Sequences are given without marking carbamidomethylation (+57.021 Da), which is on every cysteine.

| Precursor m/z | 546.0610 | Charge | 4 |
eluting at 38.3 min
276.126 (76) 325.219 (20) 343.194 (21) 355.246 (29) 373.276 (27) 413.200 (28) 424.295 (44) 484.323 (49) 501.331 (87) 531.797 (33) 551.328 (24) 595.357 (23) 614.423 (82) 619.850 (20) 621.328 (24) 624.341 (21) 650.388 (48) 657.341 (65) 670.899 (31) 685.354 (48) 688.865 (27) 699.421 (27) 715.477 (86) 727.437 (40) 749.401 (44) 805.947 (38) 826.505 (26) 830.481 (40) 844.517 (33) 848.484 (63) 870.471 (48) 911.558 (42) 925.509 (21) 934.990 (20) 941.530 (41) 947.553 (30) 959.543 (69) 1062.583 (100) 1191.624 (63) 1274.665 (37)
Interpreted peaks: 373.276 is y3, 413.200 is int. PTVD, 424.295 is int. PVKV, 501.331 is y4, 614.423 is y5, 619.850 is y11-H2O(2+), 650.388 is int. PVKVPE, 699.421 is b6, 715.477 is y6, 826.505 is y7-H2O, 844.517 is y7, 925.509 is b8, 941.530 is y8-H2O, 959.543 is y8
Shortlist:
  FQPVKVPEPTVDETIQILK (probable, 90%)
Elemental formula: C101H165N23O30; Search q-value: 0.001; Protein's organism: Arabidopsis thaliana; Observed mass: 2180.215 Da; Residues whose order the peaks leave open: F1-V6, P7-E8, P9-V11, I17-K19

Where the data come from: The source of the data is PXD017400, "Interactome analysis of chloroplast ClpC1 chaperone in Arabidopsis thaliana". This one is from Arabidopsis thaliana. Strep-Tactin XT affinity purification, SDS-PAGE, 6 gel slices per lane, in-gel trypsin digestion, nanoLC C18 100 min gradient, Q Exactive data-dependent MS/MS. Experimental condition: material: rosette leaf, StrepTactin affinity eluate. The enzyme used for digestion was trypsin. The peptides were measured on Q Exactive.